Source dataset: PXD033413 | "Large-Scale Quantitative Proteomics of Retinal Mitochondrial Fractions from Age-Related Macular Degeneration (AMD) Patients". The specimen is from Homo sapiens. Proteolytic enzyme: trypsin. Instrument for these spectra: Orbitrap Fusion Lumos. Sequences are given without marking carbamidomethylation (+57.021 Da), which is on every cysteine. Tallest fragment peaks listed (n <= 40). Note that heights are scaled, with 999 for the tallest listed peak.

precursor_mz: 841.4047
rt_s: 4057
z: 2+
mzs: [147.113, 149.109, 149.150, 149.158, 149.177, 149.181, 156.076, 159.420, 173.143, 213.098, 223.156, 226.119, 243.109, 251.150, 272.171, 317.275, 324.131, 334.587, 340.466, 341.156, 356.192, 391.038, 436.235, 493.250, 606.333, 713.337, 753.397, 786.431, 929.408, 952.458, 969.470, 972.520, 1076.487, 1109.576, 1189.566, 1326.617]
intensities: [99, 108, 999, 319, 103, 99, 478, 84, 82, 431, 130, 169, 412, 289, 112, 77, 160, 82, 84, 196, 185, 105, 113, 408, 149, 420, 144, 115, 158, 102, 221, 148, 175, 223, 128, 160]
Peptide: NQIHLFSEPQFQGH, 99%
Modifications: none; Formula: C76H108N22O22; Error: -3.6 ppm; Organism: Homo sapiens; Precursor neutral mass: 1680.795 Da; Specificity: one end was not made by the enzyme
What each peak is: y1 = 156.076 | y2 = 213.098 | y6 = 713.337 | b2 = 243.109 | b4 = 493.250 | internal IH = 251.150 | b8 = 969.470 | y3 = 341.156 | b3 = 356.192 | internal PQ = 226.119 | y11 = 1326.617 | y3-NH3 = 324.131 | y8 = 929.408 | b5 = 606.333 | b6 = 753.397 | internal IH-CO = 223.156 | y10 = 1189.566 | b8-NH3 = 952.458